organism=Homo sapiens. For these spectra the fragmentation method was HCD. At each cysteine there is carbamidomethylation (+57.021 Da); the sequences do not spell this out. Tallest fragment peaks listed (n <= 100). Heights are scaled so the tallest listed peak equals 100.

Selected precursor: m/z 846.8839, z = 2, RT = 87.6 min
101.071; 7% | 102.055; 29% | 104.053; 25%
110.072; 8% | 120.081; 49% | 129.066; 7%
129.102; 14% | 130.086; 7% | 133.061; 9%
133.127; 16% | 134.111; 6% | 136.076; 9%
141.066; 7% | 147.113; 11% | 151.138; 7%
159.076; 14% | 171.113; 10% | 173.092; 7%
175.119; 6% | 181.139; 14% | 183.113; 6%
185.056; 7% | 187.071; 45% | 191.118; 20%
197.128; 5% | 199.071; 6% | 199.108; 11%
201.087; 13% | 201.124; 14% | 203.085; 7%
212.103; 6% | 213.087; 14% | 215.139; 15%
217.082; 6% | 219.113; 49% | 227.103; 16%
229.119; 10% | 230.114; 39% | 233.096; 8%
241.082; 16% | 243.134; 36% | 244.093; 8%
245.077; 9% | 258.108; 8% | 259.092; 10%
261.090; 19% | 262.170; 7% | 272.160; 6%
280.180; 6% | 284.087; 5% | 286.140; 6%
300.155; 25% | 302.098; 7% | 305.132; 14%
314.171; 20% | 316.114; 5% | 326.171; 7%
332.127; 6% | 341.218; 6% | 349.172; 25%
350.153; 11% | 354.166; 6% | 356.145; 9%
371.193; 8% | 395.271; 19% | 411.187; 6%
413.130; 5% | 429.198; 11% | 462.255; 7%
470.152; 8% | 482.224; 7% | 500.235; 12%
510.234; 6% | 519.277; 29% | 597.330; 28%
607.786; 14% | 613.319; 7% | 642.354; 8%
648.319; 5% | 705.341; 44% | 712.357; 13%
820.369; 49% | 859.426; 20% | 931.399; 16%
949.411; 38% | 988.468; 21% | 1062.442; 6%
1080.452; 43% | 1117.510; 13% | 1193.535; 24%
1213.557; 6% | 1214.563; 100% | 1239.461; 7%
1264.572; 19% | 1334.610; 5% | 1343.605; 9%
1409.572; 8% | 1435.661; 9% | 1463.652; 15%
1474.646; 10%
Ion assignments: 147.113 is y1, 349.172 is y3, 462.255 is y4, 519.277 is y5, 648.319 is y6, 705.341 is y7, 820.369 is y8, 949.411 is y9, 1080.452 is y10, 1193.535 is y11, 1264.572 is y12, 187.071 is b2, 300.155 is b3, 429.198 is b4, 500.235 is b5, 613.319 is b6, 129.102 is y1-18, 130.086 is y1-17, 931.399 is y9-18, 1062.442 is y10-18, 411.187 is b4-18, 482.224 is b5-18, 159.076 is a2, 272.160 is a3, 244.093 is GEG internal, 284.087 is EN[Deamidated]G-18 internal, 302.098 is EN[Deamidated]G internal, 314.171 is LEA internal, 102.055 is E immonium, 104.053 is M immonium
Suggested sequence: GELEALMEN[Deamidated]GEGLSDK [very high]
Mass error: -1.6 ppm
Neutral mass: 1691.753 Da
Residues whose order the peaks leave open: G1-E2, S14-D15